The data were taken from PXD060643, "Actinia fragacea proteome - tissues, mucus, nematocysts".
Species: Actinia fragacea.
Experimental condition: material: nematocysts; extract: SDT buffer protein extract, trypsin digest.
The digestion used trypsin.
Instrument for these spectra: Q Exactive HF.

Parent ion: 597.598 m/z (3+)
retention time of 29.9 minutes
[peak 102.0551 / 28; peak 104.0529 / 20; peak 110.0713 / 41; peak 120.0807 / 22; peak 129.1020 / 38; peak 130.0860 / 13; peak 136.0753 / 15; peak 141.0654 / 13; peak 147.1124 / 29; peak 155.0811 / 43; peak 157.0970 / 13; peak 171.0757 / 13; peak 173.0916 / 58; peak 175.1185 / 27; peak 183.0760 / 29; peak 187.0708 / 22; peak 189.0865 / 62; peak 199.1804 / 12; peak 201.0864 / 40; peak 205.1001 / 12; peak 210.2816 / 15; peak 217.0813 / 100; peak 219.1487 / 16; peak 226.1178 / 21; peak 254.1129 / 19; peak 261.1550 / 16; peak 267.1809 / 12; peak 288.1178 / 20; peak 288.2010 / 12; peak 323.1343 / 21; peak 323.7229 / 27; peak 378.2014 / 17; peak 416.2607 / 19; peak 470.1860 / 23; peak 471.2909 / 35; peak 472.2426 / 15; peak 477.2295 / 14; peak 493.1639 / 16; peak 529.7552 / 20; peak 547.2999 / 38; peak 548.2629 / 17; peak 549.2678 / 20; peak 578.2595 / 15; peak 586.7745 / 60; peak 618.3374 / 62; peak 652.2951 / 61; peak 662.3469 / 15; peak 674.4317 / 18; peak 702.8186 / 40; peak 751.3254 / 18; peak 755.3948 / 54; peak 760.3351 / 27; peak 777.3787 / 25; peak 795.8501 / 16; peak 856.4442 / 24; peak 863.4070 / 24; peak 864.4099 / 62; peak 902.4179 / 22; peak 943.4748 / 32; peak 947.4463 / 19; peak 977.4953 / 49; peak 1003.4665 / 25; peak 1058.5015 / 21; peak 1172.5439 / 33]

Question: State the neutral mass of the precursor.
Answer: Computed: 1789.772 Da. Method: (m/z − 1.00728) × 3.

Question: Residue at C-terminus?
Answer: R, that is, arginine.

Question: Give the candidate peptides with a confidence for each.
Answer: EAADTMNDSTHAMQLR (99%)

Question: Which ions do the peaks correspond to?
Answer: a1 (102.06) | immonium M (104.05) | immonium H (110.07) | int(ST-H2O) (171.08) | a2 (173.09) | y1 (175.12) | b2-H2O (183.08) | int(AD) (187.07) | int(ST) (189.09) | b2 (201.09) | int(DT) (217.08) | b3-H2O (254.11) | int(ADT) (288.12) | y2 (288.20) | y6(2+) (378.20) | y3 (416.26) | b5-H2O (470.19) | y8(2+) (472.24) | y9(2+) (529.76) | y4 (547.30) | y10-NH3(2+) (578.26) | y10(2+) (586.77) | y5 (618.34) | y11(2+) (652.30) | y12(2+) (702.82) | y13-H2O(2+) (751.33) | y6 (755.39) | y13(2+) (760.34) | y14(2+) (795.85) | y7 (856.44) | y8 (943.47) | y9 (1058.50) | y10 (1172.54)